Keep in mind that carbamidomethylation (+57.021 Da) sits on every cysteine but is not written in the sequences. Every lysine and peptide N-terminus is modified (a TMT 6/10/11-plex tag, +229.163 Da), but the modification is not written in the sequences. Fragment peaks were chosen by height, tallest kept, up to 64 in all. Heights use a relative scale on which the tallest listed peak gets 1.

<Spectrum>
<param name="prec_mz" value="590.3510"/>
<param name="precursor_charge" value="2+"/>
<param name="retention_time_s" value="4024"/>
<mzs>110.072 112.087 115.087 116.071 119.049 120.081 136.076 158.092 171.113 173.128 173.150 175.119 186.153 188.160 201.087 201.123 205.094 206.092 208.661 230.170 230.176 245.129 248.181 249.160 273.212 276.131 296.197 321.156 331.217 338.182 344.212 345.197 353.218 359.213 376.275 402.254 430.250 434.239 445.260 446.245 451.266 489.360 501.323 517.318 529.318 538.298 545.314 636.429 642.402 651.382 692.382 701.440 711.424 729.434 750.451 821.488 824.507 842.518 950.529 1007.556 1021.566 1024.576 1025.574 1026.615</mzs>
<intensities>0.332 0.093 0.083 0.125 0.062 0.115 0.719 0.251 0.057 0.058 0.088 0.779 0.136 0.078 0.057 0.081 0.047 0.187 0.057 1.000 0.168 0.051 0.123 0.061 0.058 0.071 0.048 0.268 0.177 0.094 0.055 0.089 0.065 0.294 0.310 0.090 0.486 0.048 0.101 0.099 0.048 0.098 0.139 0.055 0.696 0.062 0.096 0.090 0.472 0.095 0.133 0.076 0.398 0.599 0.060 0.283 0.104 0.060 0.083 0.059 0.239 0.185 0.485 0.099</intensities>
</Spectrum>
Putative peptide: EAVLSLYR
Match confidence: almost certain
Also possible: none in contention
PTMs: only the fixed ones
Calculated monoisotopic mass: 1178.6862 Da
Explained intensity: 64%
Source protein: Mitochondrial ribosome and complex I assembly factor AltMIEF1 (MIEF1, L0R8F8)
Location: 7-14
Order not fixed by the main ion series: none
Fragment annotation:
175.119: y1
338.182: y2
451.266: y3
538.298: y4
651.382: y5
750.451: y6
821.488: y7
359.213: b1
430.250: b2
529.318: b3
642.402: b4
729.434: b5
842.518: b6
158.092: y1-NH3
321.156: y2-NH3
434.239: y3-NH3
711.424: b5-H2O
824.507: b6-H2O
331.217: a1
402.254: a2
501.323: a3
701.440: a5
171.113: internal AV
173.128: internal LS-CO
201.123: internal LS
112.087: R-NH3 immonium
136.076: Y immonium
230.170: intact tag

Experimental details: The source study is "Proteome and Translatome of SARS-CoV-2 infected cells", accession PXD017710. Organism of origin: Homo sapiens. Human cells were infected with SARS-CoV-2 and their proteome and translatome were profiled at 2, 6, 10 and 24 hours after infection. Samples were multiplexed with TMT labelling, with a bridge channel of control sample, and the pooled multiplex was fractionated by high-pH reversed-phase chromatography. Conditions of this sample: run type: fraction series; material: cells; fraction: 5. Peptides were generated by digestion with trypsin. The instrument was Q Exactive HF, and the fragmentation method was HCD.